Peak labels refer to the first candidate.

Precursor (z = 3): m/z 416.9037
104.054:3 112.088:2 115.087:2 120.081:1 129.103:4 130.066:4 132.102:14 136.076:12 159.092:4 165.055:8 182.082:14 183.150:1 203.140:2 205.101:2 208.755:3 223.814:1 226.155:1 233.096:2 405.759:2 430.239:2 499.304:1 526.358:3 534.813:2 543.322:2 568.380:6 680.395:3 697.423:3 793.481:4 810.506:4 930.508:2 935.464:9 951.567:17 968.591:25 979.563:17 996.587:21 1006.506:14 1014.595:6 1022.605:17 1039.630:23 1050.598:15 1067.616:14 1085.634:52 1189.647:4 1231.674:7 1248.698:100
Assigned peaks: 112.088 is imm. R-NH3, 136.076 is imm. Y, 159.092 is imm. W, 182.082 is y1, 405.759 is b6++, 568.380 is b4, 680.395 is b5-NH3, 697.423 is b5, 793.481 is b6-NH3, 810.506 is b6, 968.591 is a7, 979.563 is b7-NH3, 996.587 is b7, 1039.630 is a8, 1050.598 is b8-NH3, 1067.616 is b8, 1248.698 is precursor
Assignment: RVRRELWAY (confidence 0.99)
Theoretical neutral mass: 1247.6887 Da | Precursor mass error: +0.4 ppm | Backbone bonds with an ion: 5 of 8 | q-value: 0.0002 | Protein: Methionine synthase (MTR, Q99707) | Organism: Homo sapiens | Residues the ladder does not order: R1-R4

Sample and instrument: organism=Homo sapiens. Recorded for this sample: material: ovarian tumor tissue; clinical group: high-grade serous ovarian carcinoma; extract: MHC class I immunoprecipitated peptides (W6/32). The experiment did not involve protease digestion of the sample. Spectra were acquired on Q Exactive HF.